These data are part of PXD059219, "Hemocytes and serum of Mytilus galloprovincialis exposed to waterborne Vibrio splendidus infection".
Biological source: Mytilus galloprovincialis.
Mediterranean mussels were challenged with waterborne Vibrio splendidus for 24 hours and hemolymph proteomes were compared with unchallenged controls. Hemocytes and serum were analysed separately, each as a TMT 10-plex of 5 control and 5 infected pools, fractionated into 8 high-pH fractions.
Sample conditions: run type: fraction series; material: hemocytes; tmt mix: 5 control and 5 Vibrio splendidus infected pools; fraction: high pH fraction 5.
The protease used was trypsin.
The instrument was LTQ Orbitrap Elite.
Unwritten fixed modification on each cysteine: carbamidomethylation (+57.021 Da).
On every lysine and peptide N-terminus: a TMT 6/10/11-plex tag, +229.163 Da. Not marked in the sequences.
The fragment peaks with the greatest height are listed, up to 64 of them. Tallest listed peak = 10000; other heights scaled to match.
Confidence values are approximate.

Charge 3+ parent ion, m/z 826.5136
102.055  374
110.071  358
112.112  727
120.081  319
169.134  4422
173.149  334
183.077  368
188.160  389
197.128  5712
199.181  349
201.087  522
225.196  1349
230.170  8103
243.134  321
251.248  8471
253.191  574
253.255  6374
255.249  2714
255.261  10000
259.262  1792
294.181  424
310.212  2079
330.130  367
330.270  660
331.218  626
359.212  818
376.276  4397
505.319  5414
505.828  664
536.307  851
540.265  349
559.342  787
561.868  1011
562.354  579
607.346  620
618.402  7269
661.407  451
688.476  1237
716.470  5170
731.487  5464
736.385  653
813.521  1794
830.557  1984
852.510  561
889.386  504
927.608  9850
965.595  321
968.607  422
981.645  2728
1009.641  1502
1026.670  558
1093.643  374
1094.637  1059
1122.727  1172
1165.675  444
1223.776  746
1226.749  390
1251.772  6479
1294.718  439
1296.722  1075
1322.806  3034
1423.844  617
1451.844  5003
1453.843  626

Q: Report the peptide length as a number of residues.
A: Its length is 16 residues.

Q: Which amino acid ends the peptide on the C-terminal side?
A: Lysine, i.e. K.

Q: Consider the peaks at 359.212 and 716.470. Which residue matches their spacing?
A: Observed 357.258, residue mass 357.258, matched to lysine (K) with a TMT 6/10/11-plex tag.

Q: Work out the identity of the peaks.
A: 102.055 = immonium E; 169.134 = int(PV-CO); 183.077 = int(EA-H2O); 197.128 = int(PV); 201.087 = int(EA); 230.170 = tag ion; 243.134 = int(LE); 294.181 = int(PPV); 310.212 = int(PVL); 330.130 = int(EAE); 331.218 = a1; 359.212 = b1; 376.276 = y1; 505.319 = y2; 536.307 = int(PPVLE); 561.868 = b6++; 607.346 = int(PPVLEA); 618.402 = y3; 688.476 = a2; 716.470 = b2; 731.487 = y4; 813.521 = b3; 830.557 = y5; 927.608 = y6; 981.645 = a5; 1009.641 = b5; 1026.670 = y7; 1122.727 = b6; 1223.776 = a7; 1226.749 = y9; 1251.772 = b7; 1322.806 = b8; 1451.844 = b9

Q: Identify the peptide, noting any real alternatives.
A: EKPPVLEAEVPVILEK [almost certain]

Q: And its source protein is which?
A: H15 domain-containing protein (MGAL_10B093804, A0A8B6DHD7), residues 49 to 64.

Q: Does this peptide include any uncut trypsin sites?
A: Missed cleavages: none.

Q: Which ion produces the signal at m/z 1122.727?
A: The ion b6 accounts for m/z 1122.727: the first 6 residues (EKPPVL), charge 1+.